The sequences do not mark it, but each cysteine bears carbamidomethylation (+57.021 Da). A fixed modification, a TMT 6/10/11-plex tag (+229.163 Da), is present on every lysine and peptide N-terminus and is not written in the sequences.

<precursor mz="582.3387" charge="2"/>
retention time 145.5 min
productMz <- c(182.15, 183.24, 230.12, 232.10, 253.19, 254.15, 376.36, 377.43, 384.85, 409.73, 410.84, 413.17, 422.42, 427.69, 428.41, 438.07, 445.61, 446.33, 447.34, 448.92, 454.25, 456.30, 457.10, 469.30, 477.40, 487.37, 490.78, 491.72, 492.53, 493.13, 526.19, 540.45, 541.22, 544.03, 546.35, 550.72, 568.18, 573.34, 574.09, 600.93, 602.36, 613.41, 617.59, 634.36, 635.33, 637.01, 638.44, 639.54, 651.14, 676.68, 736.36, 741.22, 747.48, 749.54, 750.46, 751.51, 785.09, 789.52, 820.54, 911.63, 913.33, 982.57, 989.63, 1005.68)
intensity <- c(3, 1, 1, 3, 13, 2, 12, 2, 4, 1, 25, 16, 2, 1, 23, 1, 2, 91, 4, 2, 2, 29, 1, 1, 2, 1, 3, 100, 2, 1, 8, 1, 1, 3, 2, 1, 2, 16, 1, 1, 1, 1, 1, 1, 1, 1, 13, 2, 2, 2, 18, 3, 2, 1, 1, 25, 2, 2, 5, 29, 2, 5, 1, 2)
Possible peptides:
1. VVPILCAY 0.99
Molecular formula: C52[13C]4H91N10[15N]O13S
Calculated monoisotopic mass: 1162.6623 Da
Precursor mass error: +0.5 ppm
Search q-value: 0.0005
Annotated peaks: y1 (182.15) | y2 (253.19) | y3 (413.17) | b2 (428.41) | y4 (526.19) | p-H2O++ (573.34) | b4 (638.44) | b4 iso1 (639.54) | y6 (736.36) | b5 (751.51) | b6 (911.63) | b7 (982.57)

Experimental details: The sample originates from Paratrimastix pyriformis. Sample conditions: material: cells; tmt channels: differential centrifugation subcellular fractions (LOPIT). The protein sample was treated with trypsin for digestion. Mass spectrometer: Orbitrap Fusion. Fragmentation method: CID. Fragment masses are of low resolution, good to about 0.5 m/z.